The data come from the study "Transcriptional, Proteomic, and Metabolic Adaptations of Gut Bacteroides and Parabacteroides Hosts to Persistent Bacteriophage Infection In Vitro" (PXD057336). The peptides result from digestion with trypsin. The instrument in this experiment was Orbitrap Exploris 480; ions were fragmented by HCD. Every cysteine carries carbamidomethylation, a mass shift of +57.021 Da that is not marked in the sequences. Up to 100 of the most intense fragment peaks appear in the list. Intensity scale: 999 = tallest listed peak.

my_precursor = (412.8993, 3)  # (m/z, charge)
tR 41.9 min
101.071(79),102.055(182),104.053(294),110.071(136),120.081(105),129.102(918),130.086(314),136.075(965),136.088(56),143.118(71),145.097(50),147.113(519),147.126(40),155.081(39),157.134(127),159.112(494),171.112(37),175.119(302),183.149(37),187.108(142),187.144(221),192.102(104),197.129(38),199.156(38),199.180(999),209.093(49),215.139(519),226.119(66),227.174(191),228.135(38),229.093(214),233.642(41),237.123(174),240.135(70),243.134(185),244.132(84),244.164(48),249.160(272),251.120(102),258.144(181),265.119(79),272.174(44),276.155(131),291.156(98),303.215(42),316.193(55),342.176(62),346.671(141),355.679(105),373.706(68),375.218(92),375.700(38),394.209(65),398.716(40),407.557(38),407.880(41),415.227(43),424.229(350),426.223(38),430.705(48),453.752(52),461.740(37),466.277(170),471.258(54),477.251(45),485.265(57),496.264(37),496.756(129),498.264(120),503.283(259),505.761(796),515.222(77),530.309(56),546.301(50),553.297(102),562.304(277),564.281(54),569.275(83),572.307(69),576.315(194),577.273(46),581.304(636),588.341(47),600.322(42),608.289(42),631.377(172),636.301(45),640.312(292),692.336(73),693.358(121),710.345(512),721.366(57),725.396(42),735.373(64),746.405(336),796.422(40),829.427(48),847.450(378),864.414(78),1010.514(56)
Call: LLYTDKGAVEK (99%)
Modified residues: none
Molecular formula: C56H93N13O18
Precursor mass error: -0.1 ppm
Matched intensity: 49%
Bond coverage: 8 of 10
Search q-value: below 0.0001
Order not shown by the fragments: G7-V9
Peak assignments: 102.055 = Imm-E, 129.102 = y(1)-H2O, 130.086 = y(1)-NH3, 136.075 = Imm-Y, 143.118 = AV-CO internal, 147.113 = y(1), 171.112 = AV internal, 199.180 = a(2), 227.174 = b(2), 228.135 = GAV internal, 237.123 = YT-CO internal, 258.144 = y(2)-H2O, 265.119 = YT internal, 276.155 = y(2), 316.193 = y(6)^2+, 373.706 = y(7)^2+, 415.227 = y(8)-H2O^2+, 424.229 = y(8)^2+, 496.756 = y(9)-H2O^2+, 503.283 = y(5), 505.761 = y(9)^2+, 553.297 = y(10)-H2O^2+, 562.304 = y(10)^2+, 631.377 = y(6), 746.405 = y(7), 847.450 = y(8), 1010.514 = y(9)